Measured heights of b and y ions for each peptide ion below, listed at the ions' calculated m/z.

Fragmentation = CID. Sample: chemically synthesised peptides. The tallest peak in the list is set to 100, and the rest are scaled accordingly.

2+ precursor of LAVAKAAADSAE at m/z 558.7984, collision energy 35
<peaks>
185.128 : 15 [b_2]
219.098 : 13 [y_2]
277.687 : 2 [b_6 2+]
284.197 : 15 [b_3]
306.130 : 24 [y_3]
313.205 : 7 [b_7 2+]
348.724 : 2 [b_8 2+]
355.234 : 16 [b_4]
406.237 : 7 [b_9 2+]
417.204 : 4 [y_9 2+]
421.157 : 47 [y_4]
449.753 : 27 [b_10 2+]
466.738 : 47 [y_10 2+]
483.329 : 25 [b_5]
485.272 : 78 [b_11 2+]
492.194 : 100 [y_5]
502.256 : 22 [y_11 2+]
625.403 : 85 [b_7]
634.268 : 24 [y_7]
696.440 : 85 [b_8]
762.363 : 25 [y_8]
811.467 : 45 [b_9]
833.400 : 35 [y_9]
898.499 : 33 [b_10]
932.468 : 40 [y_10]
969.536 : 65 [b_11]
1003.505 : 5 [y_11]
</peaks>

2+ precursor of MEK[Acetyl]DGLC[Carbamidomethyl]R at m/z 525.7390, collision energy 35
<peaks>
175.119 : 8 [y_1]
261.090 : 25 [b_2]
310.645 : 1 [y_5 2+]
335.150 : 21 [y_2]
395.697 : 36 [y_6 2+]
431.196 : 45 [b_3]
438.683 : 1 [b_7 2+]
448.234 : 7 [y_3]
460.219 : 14 [y_7 2+]
505.255 : 41 [y_4]
546.223 : 17 [b_4]
603.244 : 2 [b_5]
620.282 : 73 [y_5]
716.328 : 7 [b_6]
790.388 : 100 [y_6]
876.359 : 6 [b_7]
919.430 : 15 [y_7]
</peaks>

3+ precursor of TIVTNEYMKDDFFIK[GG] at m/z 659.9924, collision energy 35
<peaks>
187.624 : 5 [y_2 2+]
215.139 : 10 [b_2]
261.156 : 13 [y_1]
314.207 : 2 [b_3]
374.240 : 6 [y_2]
392.205 : 2 [y_5 2+]
513.766 : 1 [y_7 2+]
521.308 : 3 [y_3]
579.287 : 2 [y_8 2+]
598.287 : 1 [b_10 2+]
668.377 : 1 [y_4]
725.340 : 1 [y_10 2+]
729.334 : 2 [b_12 2+]
782.361 : 3 [y_11 2+]
783.404 : 5 [y_5]
802.869 : 3 [b_13 2+]
832.885 : 14 [y_12 2+]
859.411 : 5 [b_14 2+]
882.419 : 100 [y_13 2+]
898.430 : 1 [y_6]
938.961 : 2 [y_14 2+]
</peaks>

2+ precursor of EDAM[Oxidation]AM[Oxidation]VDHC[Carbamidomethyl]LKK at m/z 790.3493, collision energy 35
<peaks>
275.208 : 4 [y_2]
388.292 : 4 [y_3]
463.149 : 9 [b_4]
516.692 : 9 [b_9 2+]
534.186 : 4 [b_5]
548.323 : 13 [y_4]
559.278 : 9 [y_9 2+]
596.707 : 9 [b_10 2+]
632.796 : 9 [y_10 2+]
653.249 : 9 [b_11 2+]
668.315 : 78 [y_11 2+]
681.222 : 13 [b_6]
685.381 : 100 [y_5]
717.297 : 57 [b_12 2+]
725.828 : 17 [y_12 2+]
780.290 : 4 [b_7]
800.408 : 13 [y_6]
895.317 : 22 [b_8]
899.477 : 13 [y_7]
1032.376 : 9 [b_9]
1046.512 : 13 [y_8]
1117.549 : 22 [y_9]
1192.407 : 9 [b_10]
1305.491 : 22 [b_11]
1433.586 : 9 [b_12]
</peaks>

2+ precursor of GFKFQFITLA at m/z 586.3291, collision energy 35
<peaks>
203.139 : 7 [y_2]
304.187 : 19 [y_3]
333.192 : 7 [b_3]
417.271 : 10 [y_4]
434.739 : 2 [b_7 2+]
480.261 : 5 [b_4]
485.263 : 16 [b_8 2+]
541.805 : 96 [b_9 2+]
557.818 : 13 [y_9 2+]
564.339 : 100 [y_5]
608.319 : 23 [b_5]
692.398 : 3 [y_6]
755.388 : 18 [b_6]
839.466 : 11 [y_7]
868.472 : 55 [b_7]
967.561 : 6 [y_8]
969.519 : 25 [b_8]
</peaks>

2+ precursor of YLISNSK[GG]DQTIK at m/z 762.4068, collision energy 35
<peaks>
260.197 : 3 [y_2]
277.155 : 33 [b_2]
361.245 : 10 [y_3]
390.239 : 8 [b_3]
467.254 : 2 [y_7 2+]
477.271 : 5 [b_4]
489.303 : 16 [y_4]
524.275 : 6 [y_8 2+]
567.791 : 28 [y_9 2+]
591.314 : 4 [b_5]
604.330 : 23 [y_5]
624.333 : 100 [y_10 2+]
632.812 : 2 [b_10 2+]
678.346 : 4 [b_6]
680.875 : 12 [y_11 2+]
689.354 : 2 [b_11 2+]
846.468 : 18 [y_6]
920.484 : 8 [b_7]
933.500 : 33 [y_7]
1035.510 : 14 [b_8]
1047.543 : 32 [y_8]
1134.575 : 92 [y_9]
1163.569 : 7 [b_9]
1247.659 : 23 [y_10]
1264.617 : 5 [b_10]
1360.743 : 2 [y_11]
1377.701 : 13 [b_11]
</peaks>

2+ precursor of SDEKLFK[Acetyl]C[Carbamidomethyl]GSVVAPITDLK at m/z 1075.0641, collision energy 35
<peaks>
332.109 : 2 [b_3]
375.224 : 8 [y_3]
460.204 : 2 [b_4]
476.271 : 9 [y_4]
478.295 : 2 [y_9 2+]
521.811 : 3 [y_10 2+]
550.322 : 1 [y_11 2+]
554.261 : 2 [b_9 2+]
573.288 : 16 [b_5]
589.356 : 2 [y_5]
597.777 : 4 [b_10 2+]
630.337 : 3 [y_12 2+]
647.311 : 2 [b_11 2+]
686.408 : 71 [y_6]
696.845 : 1 [b_12 2+]
715.390 : 2 [y_13 2+]
720.356 : 14 [b_6]
732.364 : 2 [b_13 2+]
757.445 : 56 [y_7]
780.890 : 2 [b_14 2+]
788.924 : 8 [y_14 2+]
837.432 : 2 [b_15 2+]
845.466 : 3 [y_15 2+]
856.514 : 26 [y_8]
887.956 : 1 [b_16 2+]
890.462 : 29 [b_7]
909.513 : 22 [y_16 2+]
945.469 : 8 [b_17 2+]
955.582 : 11 [y_9]
974.035 : 100 [y_17 2+]
1002.011 : 8 [b_18 2+]
1031.548 : 21 [y_18 2+]
1042.614 : 29 [y_10]
1050.492 : 17 [b_8]
1099.636 : 26 [y_11]
1107.514 : 4 [b_9]
1194.546 : 8 [b_10]
1259.666 : 41 [y_12]
1293.614 : 15 [b_11]
1392.683 : 44 [b_12]
1429.772 : 29 [y_13]
1463.720 : 54 [b_13]
1576.840 : 21 [y_14]
1673.857 : 7 [b_15]
1689.924 : 12 [y_15]
1774.904 : 4 [b_16]
1889.931 : 13 [b_17]
</peaks>

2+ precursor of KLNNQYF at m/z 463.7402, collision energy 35
<peaks>
166.086 : 41 [y_1]
242.186 : 3 [b_2]
299.669 : 3 [b_5 2+]
329.150 : 24 [y_2]
356.229 : 7 [b_3]
381.201 : 21 [b_6 2+]
457.208 : 13 [y_3]
470.272 : 2 [b_4]
571.251 : 7 [y_4]
598.331 : 34 [b_5]
685.294 : 4 [y_5]
761.394 : 100 [b_6]
</peaks>

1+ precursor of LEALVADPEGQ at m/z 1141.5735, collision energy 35
<peaks>
427.255 : 5 [b_4]
430.193 : 55 [y_4]
526.324 : 15 [b_5]
545.220 : 36 [y_5]
597.361 : 12 [b_6]
616.257 : 36 [y_6]
712.388 : 100 [b_7]
715.326 : 18 [y_7]
809.440 : 4 [b_8]
828.410 : 21 [y_8]
899.447 : 23 [y_9]
938.483 : 45 [b_9]
995.504 : 57 [b_10]
1028.490 : 2 [y_10]
</peaks>

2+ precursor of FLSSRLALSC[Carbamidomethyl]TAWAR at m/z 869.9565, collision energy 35
<peaks>
246.156 : 1 [y_2]
261.160 : 4 [b_2]
348.192 : 4 [b_3]
426.195 : 3 [y_7 2+]
432.235 : 6 [y_3]
444.769 : 3 [b_8 2+]
482.737 : 3 [y_8 2+]
488.285 : 3 [b_9 2+]
503.272 : 8 [y_4]
518.256 : 1 [y_9 2+]
568.300 : 4 [b_10 2+]
574.798 : 7 [y_10 2+]
591.325 : 22 [b_5]
604.320 : 8 [y_5]
618.824 : 3 [b_11 2+]
652.848 : 10 [y_11 2+]
654.342 : 3 [b_12 2+]
696.364 : 15 [y_12 2+]
704.409 : 7 [b_6]
739.880 : 8 [y_13 2+]
747.382 : 17 [b_13 2+]
764.351 : 21 [y_6]
775.446 : 18 [b_7]
782.901 : 7 [b_14 2+]
796.422 : 15 [y_14 2+]
851.383 : 100 [y_7]
888.530 : 15 [b_8]
964.467 : 39 [y_8]
975.562 : 10 [b_9]
1035.504 : 51 [y_9]
1135.593 : 6 [b_10]
1148.588 : 53 [y_10]
1236.641 : 8 [b_11]
1307.678 : 28 [b_12]
1391.721 : 3 [y_12]
1493.757 : 10 [b_13]
1564.794 : 26 [b_14]
1591.837 : 3 [y_14]
</peaks>

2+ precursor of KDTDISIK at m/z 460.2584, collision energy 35
<peaks>
147.113 : 11 [y_1]
244.129 : 7 [b_2]
260.197 : 12 [y_2]
345.177 : 2 [b_3]
347.229 : 11 [y_3]
387.206 : 2 [b_7 2+]
396.211 : 5 [y_7 2+]
460.204 : 2 [b_4]
573.288 : 4 [b_5]
575.340 : 7 [y_5]
660.320 : 3 [b_6]
676.388 : 29 [y_6]
773.404 : 20 [b_7]
791.415 : 100 [y_7]
</peaks>

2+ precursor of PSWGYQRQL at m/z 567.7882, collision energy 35
<peaks>
185.092 : 11 [b_2]
260.160 : 1 [y_2]
354.195 : 5 [y_5 2+]
371.171 : 8 [b_3]
382.706 : 3 [y_6 2+]
416.262 : 25 [y_3]
428.193 : 8 [b_4]
438.212 : 7 [b_7 2+]
475.746 : 41 [y_7 2+]
502.241 : 44 [b_8 2+]
519.262 : 11 [y_8 2+]
544.320 : 51 [y_4]
591.256 : 8 [b_5]
707.383 : 41 [y_5]
719.315 : 10 [b_6]
764.405 : 100 [y_6]
875.416 : 14 [b_7]
950.484 : 86 [y_7]
1003.474 : 4 [b_8]
1037.516 : 31 [y_8]
</peaks>

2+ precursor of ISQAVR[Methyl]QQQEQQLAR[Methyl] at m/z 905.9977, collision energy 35
<peaks>
329.182 : 4 [b_3]
373.256 : 5 [y_3]
399.235 : 2 [b_7 2+]
400.219 : 9 [b_4]
499.287 : 15 [b_5]
501.314 : 6 [y_4]
591.815 : 4 [b_10 2+]
629.373 : 52 [y_5]
655.844 : 13 [b_11 2+]
656.858 : 4 [y_10 2+]
669.404 : 22 [b_6]
719.873 : 14 [b_12 2+]
741.910 : 12 [y_12 2+]
758.416 : 16 [y_6]
776.416 : 22 [b_13 2+]
797.463 : 47 [b_7]
805.940 : 16 [y_13 2+]
811.934 : 9 [b_14 2+]
849.456 : 8 [y_14 2+]
886.474 : 20 [y_7]
925.521 : 20 [b_8]
1014.533 : 20 [y_8]
1053.580 : 31 [b_9]
1142.591 : 65 [y_9]
1182.623 : 100 [b_10]
1310.681 : 18 [b_11]
1312.708 : 3 [y_10]
1438.740 : 28 [b_12]
1551.824 : 10 [b_13]
1622.861 : 55 [b_14]
</peaks>

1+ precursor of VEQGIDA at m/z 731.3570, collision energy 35
<peaks>
229.118 : 4 [b_2]
357.177 : 11 [b_3]
375.187 : 2 [y_4]
414.198 : 17 [b_4]
503.246 : 42 [y_5]
527.282 : 100 [b_5]
632.289 : 1 [y_6]
642.309 : 54 [b_6]
</peaks>